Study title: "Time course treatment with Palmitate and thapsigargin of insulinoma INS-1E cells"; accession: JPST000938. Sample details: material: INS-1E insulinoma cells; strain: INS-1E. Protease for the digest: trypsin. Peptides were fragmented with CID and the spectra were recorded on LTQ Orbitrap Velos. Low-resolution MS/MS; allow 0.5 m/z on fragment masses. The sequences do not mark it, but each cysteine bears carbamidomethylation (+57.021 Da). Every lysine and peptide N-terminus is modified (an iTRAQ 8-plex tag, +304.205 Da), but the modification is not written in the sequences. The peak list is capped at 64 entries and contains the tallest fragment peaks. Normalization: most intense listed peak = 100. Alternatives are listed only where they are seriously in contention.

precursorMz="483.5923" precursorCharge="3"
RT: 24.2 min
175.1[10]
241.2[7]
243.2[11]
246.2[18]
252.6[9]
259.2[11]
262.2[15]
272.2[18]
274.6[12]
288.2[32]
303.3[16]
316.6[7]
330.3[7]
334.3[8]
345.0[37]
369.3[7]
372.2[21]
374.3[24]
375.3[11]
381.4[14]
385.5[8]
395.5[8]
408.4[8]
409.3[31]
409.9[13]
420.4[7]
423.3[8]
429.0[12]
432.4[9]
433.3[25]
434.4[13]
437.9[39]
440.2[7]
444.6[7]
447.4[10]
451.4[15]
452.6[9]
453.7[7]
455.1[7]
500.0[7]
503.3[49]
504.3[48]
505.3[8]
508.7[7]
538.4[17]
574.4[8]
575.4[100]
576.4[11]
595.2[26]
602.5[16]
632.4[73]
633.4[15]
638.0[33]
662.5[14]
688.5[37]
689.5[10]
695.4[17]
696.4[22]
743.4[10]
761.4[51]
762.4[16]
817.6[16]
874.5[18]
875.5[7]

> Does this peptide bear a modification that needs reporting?
No modification to report.

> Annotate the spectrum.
{"y1": 175.1, "y2": 246.2, "y5^2+": 316.6, "b4^2+": 345.0, "y3": 374.3, "y6^2+": 381.4, "b5^2+": 409.3, "b1": 433.3, "y7^2+": 437.9, "y9-H2O^2+": 500.0, "y4": 503.3, "y9^2+": 508.7, "b7^2+": 538.4, "b3": 575.4, "b3 M+1": 576.4, "b8^2+": 602.5, "y5": 632.4, "y5 M+1": 633.4, "b9^2+": 638.0, "b4": 688.5, "b4 M+1": 689.5, "y6": 761.4, "y6 M+1": 762.4, "b5": 817.6, "y7": 874.5, "y7 M+1": 875.5}

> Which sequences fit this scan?
QAALEEEQAR (confidence 99%)

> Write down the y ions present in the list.
y1, y2, y3, y4, y5, y6, y7 and y9.

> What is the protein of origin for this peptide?
Phosphatidylinositol-binding clathrin assembly protein (Picalm, O55012, Rattus norvegicus), residues 325 to 334.

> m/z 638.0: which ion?
Ion: b9^2+. m/z: 638.0. Corresponds to the first 9 residues (QAALEEEQA), charge 2+.

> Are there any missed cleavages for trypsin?
Zero missed sites.